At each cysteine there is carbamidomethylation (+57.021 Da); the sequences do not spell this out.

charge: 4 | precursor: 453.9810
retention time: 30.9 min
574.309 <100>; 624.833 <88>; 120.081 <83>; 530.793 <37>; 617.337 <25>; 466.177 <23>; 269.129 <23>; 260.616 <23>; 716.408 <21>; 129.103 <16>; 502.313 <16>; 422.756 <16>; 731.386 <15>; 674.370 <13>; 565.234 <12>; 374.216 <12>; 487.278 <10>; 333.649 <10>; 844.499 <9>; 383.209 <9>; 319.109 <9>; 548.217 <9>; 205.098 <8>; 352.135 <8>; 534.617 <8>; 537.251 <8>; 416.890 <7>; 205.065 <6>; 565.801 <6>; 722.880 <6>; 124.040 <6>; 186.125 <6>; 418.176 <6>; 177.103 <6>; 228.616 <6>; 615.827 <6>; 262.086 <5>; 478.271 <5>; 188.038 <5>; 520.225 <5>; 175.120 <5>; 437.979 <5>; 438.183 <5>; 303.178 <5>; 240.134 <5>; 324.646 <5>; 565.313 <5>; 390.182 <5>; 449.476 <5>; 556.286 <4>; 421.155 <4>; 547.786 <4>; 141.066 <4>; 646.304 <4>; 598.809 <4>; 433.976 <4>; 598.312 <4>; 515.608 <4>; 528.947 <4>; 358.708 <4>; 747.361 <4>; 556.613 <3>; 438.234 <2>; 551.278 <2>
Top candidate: FGM[Oxidation]NVTSSEKVDKAQR, almost certain
Modifications: oxidation on M3
Chemical formula: C75H125N23O27S
Calculated monoisotopic mass: 1811.8836 Da
Error: +6.2 ppm
Protein: Phosphatidylinositol-3,5-bisphosphate 3-phosphatase MTMR14 (MTMR14, Q8NCE2)
Taxon: Homo sapiens
Stretches of unproven order: F1-G2
Fragment ions: imm. F at 120.081 | y1 at 175.120 | a2 at 177.103 | int. GM[Oxidation] at 205.065 | b2 at 205.098 | int. M[Oxidation]N at 262.086 | y2 at 303.178 | int. GM[Oxidation]N at 319.109 | b3 at 352.135 | y6++ at 358.708 | y3 at 374.216 | y10+++ at 383.209 | y11+++ at 416.890 | int. GM[Oxidation]NV at 418.176 | y7++ at 422.756 | p-CH4SO++++ at 437.979 | a4 at 438.183 | p-CH4SO++++ M+1 at 438.234 | p-H2O++++ at 449.476 | b4 at 466.177 | y8-H2O++ at 478.271 | y8++ at 487.278 | y4 at 502.313 | y9++ at 530.793 | b5-NH3 at 548.217 | y10-NH3++ at 565.801 | y10++ at 574.309 | y11-H2O++ at 615.827 | y5 at 617.337 | y11++ at 624.833 | y12++ at 674.370 | y6 at 716.408 | y13-NH3++ at 722.880 | y13++ at 731.386 | b14-NH3++ at 747.361 | y7 at 844.499

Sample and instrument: Species of origin: Homo sapiens. The protease here was trypsin. Which fragmentation method? HCD.